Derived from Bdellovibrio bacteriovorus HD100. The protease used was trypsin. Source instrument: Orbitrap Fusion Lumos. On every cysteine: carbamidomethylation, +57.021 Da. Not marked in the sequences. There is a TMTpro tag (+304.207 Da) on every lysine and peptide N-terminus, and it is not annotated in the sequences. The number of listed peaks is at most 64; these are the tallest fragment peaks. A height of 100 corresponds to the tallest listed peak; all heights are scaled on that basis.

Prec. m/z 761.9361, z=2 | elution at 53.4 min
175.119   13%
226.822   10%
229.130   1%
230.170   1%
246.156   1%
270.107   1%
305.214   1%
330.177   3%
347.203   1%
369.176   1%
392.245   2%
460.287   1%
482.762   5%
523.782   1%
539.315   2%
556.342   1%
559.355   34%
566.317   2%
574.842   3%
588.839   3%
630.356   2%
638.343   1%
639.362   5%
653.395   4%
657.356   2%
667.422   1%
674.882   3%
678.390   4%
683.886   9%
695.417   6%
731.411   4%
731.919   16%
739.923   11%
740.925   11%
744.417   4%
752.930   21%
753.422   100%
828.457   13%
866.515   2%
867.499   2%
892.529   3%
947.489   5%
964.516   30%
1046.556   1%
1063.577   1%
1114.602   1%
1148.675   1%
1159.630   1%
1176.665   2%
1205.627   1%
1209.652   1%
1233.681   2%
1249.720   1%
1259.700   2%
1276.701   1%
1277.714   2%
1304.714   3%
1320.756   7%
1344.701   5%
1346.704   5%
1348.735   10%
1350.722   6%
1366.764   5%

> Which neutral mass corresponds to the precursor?
That works out to 1521.858 Da: (m/z − 1.00728) × 2.

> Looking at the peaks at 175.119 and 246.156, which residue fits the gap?
The match is alanine (A): gap 71.037, residue mass 71.037.

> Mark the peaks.
175.119 y1 +R, 246.156 y2 +A, 347.203 y3 +T, 460.287 y4 +I, 559.355 y5 +V, 731.411 y7 +GD, 828.457 y8 +P, 566.317 y10 2+ +FR, 392.245 b1 +S, 539.315 b2 +F, 695.417 b3 +R, 964.516 b6 +PGD, 482.762 b6 2+, 1063.577 b7 +V, 1176.665 b8 +I, 588.839 b8 2+, 1277.714 b9 +T, 639.362 b9 2+, 674.882 b10 2+ +A, 229.130 y2-NH3, 330.177 y3-NH3, 657.356 y6-NH3, 1114.602 y10-NH3, 678.390 b3-NH3, 947.489 b6-NH3, 1046.556 b7-NH3, 523.782 b7-NH3 2+, 1259.700 b9-H2O, 630.356 b9-H2O 2+, 667.422 a3, 1148.675 a8, 1249.720 a9, 752.930 p-H2O 2+, 753.422 p-NH3 2+, 270.107 int. PGD, 369.176 int. PGDV, 305.214 whole tag

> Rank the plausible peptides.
{"SFRPGDVITAR": "confident, 99%"}

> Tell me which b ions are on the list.
b1, b2, b3, b6, b7, b8, b9 and b10.

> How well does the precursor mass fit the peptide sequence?
The mass error is -0.8 ppm, as the calculated m/z is 761.9367.

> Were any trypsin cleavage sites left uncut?
None were missed.

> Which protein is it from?
Aminopeptidase (B9G79_06505, A0A1Z3N6X9), residues 339 to 349.